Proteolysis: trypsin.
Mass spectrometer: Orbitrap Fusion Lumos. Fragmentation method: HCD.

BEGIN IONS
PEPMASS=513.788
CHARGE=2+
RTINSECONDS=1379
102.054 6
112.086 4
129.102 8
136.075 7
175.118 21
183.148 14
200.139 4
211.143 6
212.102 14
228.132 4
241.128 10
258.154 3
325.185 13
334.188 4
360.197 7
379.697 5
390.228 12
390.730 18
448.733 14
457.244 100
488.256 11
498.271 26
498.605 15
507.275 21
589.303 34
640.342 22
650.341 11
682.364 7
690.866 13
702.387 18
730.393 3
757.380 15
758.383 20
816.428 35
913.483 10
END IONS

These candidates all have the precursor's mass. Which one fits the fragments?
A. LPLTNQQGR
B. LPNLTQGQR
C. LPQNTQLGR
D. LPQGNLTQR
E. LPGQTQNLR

Choice B, LPNLTQGQR. The counts of b and y ions that match are 7 for A, 10 for B, 6 for C, 5 for D and 5 for E.

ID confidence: very strong
Assignments: 457.244 [y8^2], 816.428 [y7], 589.303 [y5], 175.118 [y1], 702.387 [y6], 212.102 [internal PN], 183.148 [a2], 448.733 [y8-NH3^2], 325.185 [b3], 488.256 [y4], 913.483 [y8], 360.197 [y3], 211.143 [b2], 112.086 [imm R-NH3], 200.139 [internal NL-CO], 228.132 [internal NL]